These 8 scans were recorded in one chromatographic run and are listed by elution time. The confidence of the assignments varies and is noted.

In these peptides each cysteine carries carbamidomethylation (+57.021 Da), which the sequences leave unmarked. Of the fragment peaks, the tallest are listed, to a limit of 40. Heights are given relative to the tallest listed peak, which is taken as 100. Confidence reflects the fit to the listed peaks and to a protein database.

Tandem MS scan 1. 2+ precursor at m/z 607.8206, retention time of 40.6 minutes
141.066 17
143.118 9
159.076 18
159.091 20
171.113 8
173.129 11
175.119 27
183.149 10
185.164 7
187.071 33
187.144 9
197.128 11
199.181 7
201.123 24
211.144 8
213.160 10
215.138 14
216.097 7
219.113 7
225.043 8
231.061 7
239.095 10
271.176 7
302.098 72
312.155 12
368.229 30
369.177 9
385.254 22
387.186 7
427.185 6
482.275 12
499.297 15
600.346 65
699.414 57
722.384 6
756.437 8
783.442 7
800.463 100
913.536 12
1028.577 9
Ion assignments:
mz,ion
800.463,y7+
302.098,b3+
600.346,y5+
699.414,y6+
187.071,b2+
368.229,y3-NH3+
175.119,y1+
201.123,int. TV
385.254,y3+
159.076,a2+
499.297,y4+
215.138,int. LT
482.275,y4-NH3+
197.128,int. LT-H2O
173.129,int. TV-CO
183.149,int. PL-CO
187.144,int. LT-CO
1028.577,y9+
211.144,int. PL
231.061,int. DD
783.442,y7-NH3+
271.176,y2-NH3+
216.097,int. TN
Peptide call: ADDLTVTNPLR (0.99)
Chemical formula: C51H87N15O19

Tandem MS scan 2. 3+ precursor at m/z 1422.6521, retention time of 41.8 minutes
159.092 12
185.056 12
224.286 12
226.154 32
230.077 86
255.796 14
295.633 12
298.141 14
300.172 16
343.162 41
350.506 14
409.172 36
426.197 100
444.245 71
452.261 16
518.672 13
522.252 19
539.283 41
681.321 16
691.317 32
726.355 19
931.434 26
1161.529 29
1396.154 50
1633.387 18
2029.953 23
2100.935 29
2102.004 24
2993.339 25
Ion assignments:
mz,ion
426.197,b4-H2O+
230.077,b2+
444.245,y4+
343.162,b3+
539.283,b5-H2O+
226.154,int. PK
1161.529,y11+
726.355,b6-NH3+
300.172,int. LW
159.092,Imm-W
Peptide call: DNLTLWTSSEAEQPAAAGHADAPQQEEQKTEGTAEEPKAE picked at isotope +1 (0.45)

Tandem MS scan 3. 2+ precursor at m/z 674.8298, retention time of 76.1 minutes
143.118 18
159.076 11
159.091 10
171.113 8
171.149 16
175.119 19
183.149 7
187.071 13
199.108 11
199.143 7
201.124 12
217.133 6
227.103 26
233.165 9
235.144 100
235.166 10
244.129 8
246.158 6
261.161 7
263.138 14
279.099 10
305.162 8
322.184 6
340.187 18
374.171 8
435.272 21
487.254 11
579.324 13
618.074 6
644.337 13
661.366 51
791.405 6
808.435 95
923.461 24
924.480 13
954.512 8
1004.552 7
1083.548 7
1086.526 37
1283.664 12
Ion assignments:
mz,ion
235.144,a2+
808.435,y6+
661.366,y5+
1086.526,y8+
227.103,int. PE
923.461,y7+
435.272,y3+
175.119,y1+
340.187,int. PEL
263.138,b2+
644.337,y5-NH3+
487.254,int. FPEL
199.108,int. PE-CO
279.099,int. YD
233.165,int. LF-CO
305.162,y2-NH3+
374.171,int. FPE
261.161,int. LF
791.405,y6-NH3+
322.184,y2+
Peptide call: YVYDFPELFR (0.99)
Chemical formula: C67H89N13O17

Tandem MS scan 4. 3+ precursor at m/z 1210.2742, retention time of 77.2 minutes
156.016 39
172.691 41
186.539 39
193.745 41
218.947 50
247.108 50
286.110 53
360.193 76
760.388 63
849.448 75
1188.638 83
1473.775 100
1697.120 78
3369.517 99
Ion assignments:
mz,ion
1473.775,y14+
1188.638,y11+
360.193,b3-H2O+
849.448,y8+
760.388,y7-H2O+
247.108,b2-H2O+
Peptide call: YTLIGPLNHQSAAVEVEAMEPTSPELAATIQSMK picked at isotope +2 (0.55)

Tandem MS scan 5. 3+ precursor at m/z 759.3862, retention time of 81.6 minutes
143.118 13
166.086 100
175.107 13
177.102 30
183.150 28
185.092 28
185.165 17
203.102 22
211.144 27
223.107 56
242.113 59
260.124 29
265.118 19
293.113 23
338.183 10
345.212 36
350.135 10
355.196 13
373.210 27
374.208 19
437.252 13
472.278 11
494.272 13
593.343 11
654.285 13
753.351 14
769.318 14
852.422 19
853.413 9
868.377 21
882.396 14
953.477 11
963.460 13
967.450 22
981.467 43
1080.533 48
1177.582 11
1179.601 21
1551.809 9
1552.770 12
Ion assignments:
mz,ion
166.086,y1+
242.113,b3-H2O+
223.107,y2+
345.212,a4+
260.124,b3+
185.092,b2-H2O+
373.210,b4+
203.102,b2+
374.208,int. PIY
355.196,b4-H2O+
437.252,int. VTHV
175.107,a2+
472.278,b5+
350.135,int. YEG
338.183,int. VTH
1551.809,b16+
Peptide call: TTGIVLDSGDGVTHVVPIYEGF (0.90)
Chemical formula: C103H158N24O34

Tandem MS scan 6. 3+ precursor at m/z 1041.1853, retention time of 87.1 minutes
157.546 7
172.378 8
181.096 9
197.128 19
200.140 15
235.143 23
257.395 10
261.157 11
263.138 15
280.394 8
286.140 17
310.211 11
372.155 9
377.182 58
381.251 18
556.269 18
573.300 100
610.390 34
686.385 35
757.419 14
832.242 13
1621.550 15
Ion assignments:
mz,ion
573.300,y5+
377.182,b3+
686.385,b6+
235.143,a2+
197.128,int. PV
381.251,int. PVIA
556.269,y5-NH3+
286.140,int. SPT
263.138,b2+
757.419,y7+
310.211,int. IPV
261.157,y2+
Peptide call: YVNIPVIALCDTDSPTEYVDVAIPTNNK (0.60)

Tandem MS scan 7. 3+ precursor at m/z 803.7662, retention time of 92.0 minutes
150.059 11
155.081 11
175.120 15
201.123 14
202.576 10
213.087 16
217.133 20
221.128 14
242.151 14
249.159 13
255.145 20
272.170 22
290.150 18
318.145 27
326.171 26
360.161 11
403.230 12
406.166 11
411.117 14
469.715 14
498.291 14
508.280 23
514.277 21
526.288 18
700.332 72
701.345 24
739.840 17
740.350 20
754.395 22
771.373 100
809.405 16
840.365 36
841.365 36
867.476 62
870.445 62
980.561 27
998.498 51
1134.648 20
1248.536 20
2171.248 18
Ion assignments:
mz,ion
771.373,y7+
700.332,y6+
870.445,y8+
867.476,b8+
998.498,y9+
980.561,b9+
318.145,int. PGY
326.171,b3+
508.280,b5-H2O+
272.170,y2+
514.277,y4+
255.145,y2-NH3+
1134.648,b11+
526.288,b5+
213.087,int. PD
175.120,y1+
242.151,int. IQ
201.123,int. LS
498.291,a5+
155.081,int. PG
Peptide call: IPDLSLIDLPGYIQVAGENQPR picked at isotope +1 (0.99)
Chemical formula: C108H174N28O34

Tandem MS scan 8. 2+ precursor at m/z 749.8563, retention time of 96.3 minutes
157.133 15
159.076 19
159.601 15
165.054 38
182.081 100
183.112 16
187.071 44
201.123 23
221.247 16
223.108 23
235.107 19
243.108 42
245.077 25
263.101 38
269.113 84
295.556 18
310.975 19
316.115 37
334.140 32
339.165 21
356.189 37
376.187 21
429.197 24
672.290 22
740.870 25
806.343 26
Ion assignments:
mz,ion
182.081,y1+
269.113,y2+
187.071,b2+
316.115,b3+
356.189,int. INQ
334.140,int. FDA
429.197,b4+
376.187,int. IFD
159.076,a2+
Peptide call: ADEINQIFDAISY (0.90)
Chemical formula: C67H99N15O24

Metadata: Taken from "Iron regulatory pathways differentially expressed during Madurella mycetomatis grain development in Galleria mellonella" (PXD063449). Sample species: Madurella mycetomatis. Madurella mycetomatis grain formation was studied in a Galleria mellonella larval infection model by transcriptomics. Sample conditions: strain: MM55; material: mycelia; treatment: iron limitation; time: 7 days; medium: iron-deplete yeast nitrogen base with glucose and glutamine, pH 6.5; extract: SDS lysate, FASP tryptic digest. Protease used: trypsin. For these measurements the instrument was Q Exactive and fragmentation was done by HCD.